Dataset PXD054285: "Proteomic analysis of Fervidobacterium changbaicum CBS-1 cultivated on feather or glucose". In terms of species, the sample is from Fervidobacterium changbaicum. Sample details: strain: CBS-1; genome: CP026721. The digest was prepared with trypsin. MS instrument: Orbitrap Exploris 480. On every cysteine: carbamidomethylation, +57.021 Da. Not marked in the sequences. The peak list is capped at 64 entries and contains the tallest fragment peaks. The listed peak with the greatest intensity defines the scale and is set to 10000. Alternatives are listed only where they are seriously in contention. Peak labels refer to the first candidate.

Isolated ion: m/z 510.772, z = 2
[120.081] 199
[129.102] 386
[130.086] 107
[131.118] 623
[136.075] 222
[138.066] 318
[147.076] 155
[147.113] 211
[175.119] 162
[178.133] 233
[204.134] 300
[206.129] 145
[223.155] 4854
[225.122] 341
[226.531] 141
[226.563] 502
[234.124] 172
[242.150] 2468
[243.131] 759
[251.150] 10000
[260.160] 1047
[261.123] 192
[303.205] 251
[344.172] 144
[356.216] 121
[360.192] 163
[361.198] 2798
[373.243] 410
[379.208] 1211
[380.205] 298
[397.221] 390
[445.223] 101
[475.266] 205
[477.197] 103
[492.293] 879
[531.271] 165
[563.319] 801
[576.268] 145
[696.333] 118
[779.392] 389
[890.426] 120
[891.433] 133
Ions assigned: y1 +K 147.113 | y2 +G 204.134 | y3 +V 303.205 | y5 +PY 563.319 | y7 +TD 779.392 | b2 +IQ 242.150 | y1-H2O 129.102 | y1-NH3 130.086 | y8-NH3 890.426 | y8-H2O^2 445.223 | b2-NH3 225.122 | imm(Y) 136.075 | y8-NH3 iso1 891.433
Best match: IQTDPYVGK (99%)
Modified residues: none; Molecular formula: C46H73N11O15; Explained intensity: 18%; Bond coverage: 5 of 8; Protein match: Elongation factor G (fusA, A0ABX5QRR3); Stretches of unproven order: I1-Q2, T3-D4, P5-Y6